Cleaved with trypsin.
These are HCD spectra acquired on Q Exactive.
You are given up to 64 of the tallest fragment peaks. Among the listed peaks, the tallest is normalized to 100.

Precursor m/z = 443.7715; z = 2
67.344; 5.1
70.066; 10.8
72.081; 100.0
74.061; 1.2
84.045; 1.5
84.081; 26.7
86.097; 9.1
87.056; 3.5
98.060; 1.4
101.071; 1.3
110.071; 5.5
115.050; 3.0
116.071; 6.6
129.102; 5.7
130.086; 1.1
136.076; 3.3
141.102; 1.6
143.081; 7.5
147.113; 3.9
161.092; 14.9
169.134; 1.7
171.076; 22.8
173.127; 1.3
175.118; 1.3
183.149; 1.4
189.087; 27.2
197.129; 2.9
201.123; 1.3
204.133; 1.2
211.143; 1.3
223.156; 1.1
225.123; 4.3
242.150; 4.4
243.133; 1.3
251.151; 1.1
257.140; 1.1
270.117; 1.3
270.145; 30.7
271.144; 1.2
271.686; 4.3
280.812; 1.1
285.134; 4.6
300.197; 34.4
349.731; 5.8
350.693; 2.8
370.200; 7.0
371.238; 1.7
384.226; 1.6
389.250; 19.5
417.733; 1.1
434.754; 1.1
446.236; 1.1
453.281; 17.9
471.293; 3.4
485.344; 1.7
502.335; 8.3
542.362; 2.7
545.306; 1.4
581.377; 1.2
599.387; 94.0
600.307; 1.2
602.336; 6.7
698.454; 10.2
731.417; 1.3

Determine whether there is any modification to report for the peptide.
Yes. Mods: a diglycine remnant of ubiquitin on K6.

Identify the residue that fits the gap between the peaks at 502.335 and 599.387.
Peak-to-peak difference 97.052; matches proline (P), residue mass 97.053.

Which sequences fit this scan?
STVPLK(gg)K
Posterior probability: 99%

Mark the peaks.
72.081 (imm V), 599.387 (y4), 300.197 (y4²⁺), 270.145 (b3-H2O), 189.087 (b2), 84.081 (imm K-NH3), 171.076 (b2-H2O), 389.250 (y2), 453.281 (PLK(gg) internal), 161.092 (a2), 70.066 (imm P), 698.454 (y5), 86.097 (imm L/I), 502.335 (y3), 349.731 (y5²⁺), 129.102 (y1-H2O), 147.113 (y1), 197.129 (VP internal), 371.238 (y2-H2O), 169.134 (VP-CO internal), 183.149 (PL-CO internal), 173.127 (TV-CO internal), 201.123 (TV internal), 211.143 (PL internal), 74.061 (imm T), 581.377 (y4-H2O), 130.086 (y1-NH3)